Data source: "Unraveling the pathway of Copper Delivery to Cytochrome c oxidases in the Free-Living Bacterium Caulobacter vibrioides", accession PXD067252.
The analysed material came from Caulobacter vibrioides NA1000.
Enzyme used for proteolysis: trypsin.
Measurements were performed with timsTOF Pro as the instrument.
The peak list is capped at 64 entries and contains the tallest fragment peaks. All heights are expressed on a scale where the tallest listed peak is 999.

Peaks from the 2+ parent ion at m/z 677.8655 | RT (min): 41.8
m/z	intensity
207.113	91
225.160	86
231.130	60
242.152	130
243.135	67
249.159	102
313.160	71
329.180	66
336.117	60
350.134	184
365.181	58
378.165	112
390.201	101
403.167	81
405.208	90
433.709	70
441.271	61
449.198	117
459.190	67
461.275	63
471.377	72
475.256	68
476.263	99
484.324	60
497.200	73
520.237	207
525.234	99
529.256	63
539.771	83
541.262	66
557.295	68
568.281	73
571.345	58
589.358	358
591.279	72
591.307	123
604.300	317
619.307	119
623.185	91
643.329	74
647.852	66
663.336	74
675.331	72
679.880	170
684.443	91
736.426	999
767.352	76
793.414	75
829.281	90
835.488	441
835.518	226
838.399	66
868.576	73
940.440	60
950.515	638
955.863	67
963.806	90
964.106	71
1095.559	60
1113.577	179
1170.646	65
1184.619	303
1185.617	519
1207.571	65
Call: AVAYDVFLEVTK
How sure: very strong
PTMs: none; Elemental formula: C64H99N13O19; Theoretical neutral mass: 1353.7180 Da; Precursor mass error: -1.2 ppm; Intensity explained: 53%; Bonds covered: 7 of 11; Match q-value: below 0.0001; Protein match: Metal-dependent hydrolase (CCNA_01406, A0A0H3C6G1); Species: Caulobacter vibrioides; Measured neutral mass: 1353.716 Da; Order not shown by the fragments: A1-V2, E9-K12
Ion assignments:
m/z 231.13: y2-17
m/z 242.15: b3
m/z 243.14: LE internal
m/z 350.13: AYD internal
m/z 378.17: YDV internal
m/z 390.20: FLE internal
m/z 405.21: b4
m/z 449.20: VAYD internal
m/z 475.26: DVFL internal
m/z 476.26: y4
m/z 520.24: b5
m/z 525.23: YDVF internal
m/z 557.30: y9^2+
m/z 571.35: y5-18
m/z 589.36: y5
m/z 619.31: b6
m/z 736.43: y6
m/z 835.49: y7
m/z 950.52: y8
m/z 1095.56: y9-18
m/z 1113.58: y9
m/z 1184.62: y10